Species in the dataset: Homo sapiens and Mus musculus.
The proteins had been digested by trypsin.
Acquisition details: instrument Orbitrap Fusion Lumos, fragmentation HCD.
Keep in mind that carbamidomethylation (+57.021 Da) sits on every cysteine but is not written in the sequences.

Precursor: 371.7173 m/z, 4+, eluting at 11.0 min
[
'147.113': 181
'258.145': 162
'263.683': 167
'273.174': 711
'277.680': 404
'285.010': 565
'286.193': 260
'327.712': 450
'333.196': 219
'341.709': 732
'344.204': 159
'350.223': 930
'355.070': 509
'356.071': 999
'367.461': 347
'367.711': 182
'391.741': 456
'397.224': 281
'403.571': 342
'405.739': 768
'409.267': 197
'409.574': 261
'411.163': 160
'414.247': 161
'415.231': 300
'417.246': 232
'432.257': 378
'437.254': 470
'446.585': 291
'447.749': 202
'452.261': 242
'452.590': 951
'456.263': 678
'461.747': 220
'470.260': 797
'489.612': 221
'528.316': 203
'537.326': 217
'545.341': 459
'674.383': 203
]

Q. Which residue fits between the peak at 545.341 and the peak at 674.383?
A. Here the gap is 129.042, a match for glutamate (E) with its residue mass of 129.043.

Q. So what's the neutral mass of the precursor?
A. Result 1482.840 Da; calc: (m/z − 1.00728) × 4.

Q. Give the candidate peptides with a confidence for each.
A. RRLQQQELREK
Estimated confidence: 99%
Runners-up: none

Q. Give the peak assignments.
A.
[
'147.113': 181 [y1]
'258.145': 162 [y2-H2O]
'263.683': 167 [none]
'273.174': 711 [y4²⁺]
'277.680': 404 [b4²⁺]
'285.010': 565 [none]
'286.193': 260 [none]
'327.712': 450 [none]
'333.196': 219 [b5-NH3²⁺]
'341.709': 732 [b5²⁺]
'344.204': 159 [none]
'350.223': 930 [none]
'355.070': 509 [none]
'356.071': 999 [none]
'367.461': 347 [prec-NH3⁴⁺]
'367.711': 182 [prec-NH3⁴⁺ M+1]
'391.741': 456 [none]
'397.224': 281 [b6-NH3²⁺]
'403.571': 342 [b9³⁺]
'405.739': 768 [b6²⁺]
'409.267': 197 [b3-NH3]
'409.574': 261 [none]
'411.163': 160 [none]
'414.247': 161 [y3-H2O]
'415.231': 300 [y3-NH3]
'417.246': 232 [none]
'432.257': 378 [y3]
'437.254': 470 [none]
'446.585': 291 [b10³⁺]
'447.749': 202 [none]
'452.261': 242 [none]
'452.590': 951 [none]
'456.263': 678 [none]
'461.747': 220 [b7-NH3²⁺]
'470.260': 797 [b7²⁺]
'489.612': 221 [none]
'528.316': 203 [y4-NH3]
'537.326': 217 [b4-NH3]
'545.341': 459 [y4]
'674.383': 203 [y5]
]

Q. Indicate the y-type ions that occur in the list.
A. y1, y3, y4 and y5.

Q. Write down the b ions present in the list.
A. b4, b5, b6, b7, b9 and b10.

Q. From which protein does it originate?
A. Kinesin-like protein KIF2A (KIF2A, O00139, Homo sapiens), residues 173 to 183 (other genes whose proteins hold it: 1).